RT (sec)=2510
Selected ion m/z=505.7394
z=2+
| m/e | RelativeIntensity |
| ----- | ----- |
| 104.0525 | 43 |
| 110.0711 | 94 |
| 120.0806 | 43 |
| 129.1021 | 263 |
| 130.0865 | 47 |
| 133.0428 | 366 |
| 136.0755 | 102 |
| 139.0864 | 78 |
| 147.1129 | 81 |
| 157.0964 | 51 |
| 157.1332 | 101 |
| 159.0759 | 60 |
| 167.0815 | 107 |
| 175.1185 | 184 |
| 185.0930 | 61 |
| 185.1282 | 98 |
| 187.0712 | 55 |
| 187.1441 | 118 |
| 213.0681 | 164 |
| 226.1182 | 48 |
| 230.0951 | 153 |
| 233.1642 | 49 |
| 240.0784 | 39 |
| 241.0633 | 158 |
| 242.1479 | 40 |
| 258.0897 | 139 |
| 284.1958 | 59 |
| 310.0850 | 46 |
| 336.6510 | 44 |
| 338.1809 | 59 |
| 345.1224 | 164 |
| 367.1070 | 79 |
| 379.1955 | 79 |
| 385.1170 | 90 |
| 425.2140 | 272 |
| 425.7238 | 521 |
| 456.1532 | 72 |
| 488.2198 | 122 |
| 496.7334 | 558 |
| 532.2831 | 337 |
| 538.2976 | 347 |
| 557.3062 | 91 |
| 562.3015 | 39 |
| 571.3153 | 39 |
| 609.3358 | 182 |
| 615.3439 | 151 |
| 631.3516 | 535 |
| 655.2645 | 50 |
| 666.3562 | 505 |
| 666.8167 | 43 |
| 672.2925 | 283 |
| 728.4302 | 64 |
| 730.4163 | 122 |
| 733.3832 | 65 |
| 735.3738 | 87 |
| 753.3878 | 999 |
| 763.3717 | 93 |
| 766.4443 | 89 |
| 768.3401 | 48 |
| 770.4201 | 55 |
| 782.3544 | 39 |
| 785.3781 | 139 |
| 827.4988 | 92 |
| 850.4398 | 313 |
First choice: C(+57.02)PSGALSYR, very strong
Mods: carbamidomethylation on C1; Chemical formula: C42H67N13O14S; Theoretical neutral mass: 1009.4651 Da; Bonds covered: 8 of 8; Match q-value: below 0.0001; Precursor neutral mass: 1009.464 Da
Marked peaks:
a1+: 133.0428
imm Y: 136.0755
int. PS-CO: 157.0964
int. AL-CO: 157.1332
int. PS-H2O: 167.0815
y1+: 175.1185
int. PS: 185.0930
int. AL: 185.1282
a2+: 230.0951
b2-H2O+: 240.0784
int. GAL: 242.1479
b2+: 258.0897
y2+: 338.1809
b3+: 345.1224
y3+: 425.2140
y8++: 425.7238
prec-H2O++: 496.7334
y4+: 538.2976
y5+: 609.3358
y6+: 666.3562
y7-H2O+: 735.3738
y7+: 753.3878
y8+: 850.4398

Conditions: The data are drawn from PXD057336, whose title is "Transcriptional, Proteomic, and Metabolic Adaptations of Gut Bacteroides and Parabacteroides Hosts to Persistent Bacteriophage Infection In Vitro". The proteins were cleaved with trypsin. Mass spectrometer Orbitrap Exploris 480, fragmentation HCD.